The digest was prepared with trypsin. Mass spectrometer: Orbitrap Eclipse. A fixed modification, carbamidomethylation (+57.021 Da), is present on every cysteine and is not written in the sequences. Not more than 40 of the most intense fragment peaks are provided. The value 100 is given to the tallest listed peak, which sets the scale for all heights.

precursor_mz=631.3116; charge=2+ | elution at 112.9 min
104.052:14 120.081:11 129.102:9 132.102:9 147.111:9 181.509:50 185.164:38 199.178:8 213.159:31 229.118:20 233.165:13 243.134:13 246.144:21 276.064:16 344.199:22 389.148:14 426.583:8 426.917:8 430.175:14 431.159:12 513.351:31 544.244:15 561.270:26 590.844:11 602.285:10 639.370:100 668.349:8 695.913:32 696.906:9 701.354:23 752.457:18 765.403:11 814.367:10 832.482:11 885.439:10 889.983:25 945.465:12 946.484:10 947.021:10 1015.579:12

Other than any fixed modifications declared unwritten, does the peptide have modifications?
No, there is none to report.

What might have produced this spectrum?
VLMVEEPSMNL (99%)

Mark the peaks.
132.102 y1; 246.144 y2; 561.270 y5; 213.159 b2; 344.199 b3; 701.354 b6; 885.439 b8; 229.118 y2-17; 544.244 y5-17; 185.164 a2; 430.175 int. PSMN; 104.052 imm M

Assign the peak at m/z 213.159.
The ion observed at m/z 213.159 is b2. It represents the first 2 residues (VL), charge 1+.

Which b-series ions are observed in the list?
b2, b3, b6 and b8.